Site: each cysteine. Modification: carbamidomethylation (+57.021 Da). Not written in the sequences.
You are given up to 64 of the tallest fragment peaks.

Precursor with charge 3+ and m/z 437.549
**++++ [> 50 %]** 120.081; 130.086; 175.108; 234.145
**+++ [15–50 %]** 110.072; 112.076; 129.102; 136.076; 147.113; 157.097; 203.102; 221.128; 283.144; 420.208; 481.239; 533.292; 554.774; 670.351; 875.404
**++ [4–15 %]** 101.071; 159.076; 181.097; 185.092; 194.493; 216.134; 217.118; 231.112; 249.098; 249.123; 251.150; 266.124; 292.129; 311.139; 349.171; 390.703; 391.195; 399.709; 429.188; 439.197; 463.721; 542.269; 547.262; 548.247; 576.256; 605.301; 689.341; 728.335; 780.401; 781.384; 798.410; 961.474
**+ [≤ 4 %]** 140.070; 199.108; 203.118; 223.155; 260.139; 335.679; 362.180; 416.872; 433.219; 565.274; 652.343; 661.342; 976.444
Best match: TTFYQHLADSK [0.99]
Mods: none; Formula: C59H87N15O19; Theoretical neutral mass: 1309.6303 Da; Intensity explained: 84%; Bonds covered: 10 of 10; Protein: Antithrombin-III (SERPINC1, P01008); Residues: 92-102; Neutral mass: 1309.625 Da; Order taken from the database: none
Fragment matches:
m/z 147.113: y1
m/z 234.145: y2
m/z 349.171: y3
m/z 420.208: y4
m/z 533.292: y5
m/z 670.351: y6
m/z 335.679: y6 2+
m/z 798.410: y7
m/z 399.709: y7 2+
m/z 961.474: y8
m/z 481.239: y8 2+
m/z 554.774: y9 2+
m/z 605.301: y10 2+
m/z 203.102: b2
m/z 129.102: y1-H2O
m/z 130.086: y1-NH3
m/z 216.134: y2-H2O
m/z 217.118: y2-NH3
m/z 652.343: y6-H2O
m/z 780.401: y7-H2O
m/z 781.384: y7-NH3
m/z 390.703: y7-H2O 2+
m/z 391.195: y7-NH3 2+
m/z 185.092: b2-H2O
m/z 175.108: a2
m/z 221.128: int. TF-CO
m/z 223.155: int. HL-CO
m/z 231.112: int. TF-H2O
m/z 249.123: int. TF
m/z 251.150: int. HL
m/z 266.124: int. QH
m/z 283.144: int. FY-CO
m/z 292.129: int. YQ
m/z 311.139: int. FY
m/z 429.188: int. YQH
m/z 439.197: int. FYQ
m/z 542.269: int. YQHL
m/z 576.256: int. FYQH
m/z 101.071: imm(Q)
m/z 110.072: imm(H)
m/z 120.081: imm(F)
m/z 136.076: imm(Y)

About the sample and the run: The sample comes from Homo sapiens. Recorded for this sample: extract: depleted plasma, basic reversed-phase peptide fraction; fraction: 8. Tandem mass spectra were obtained by HCD.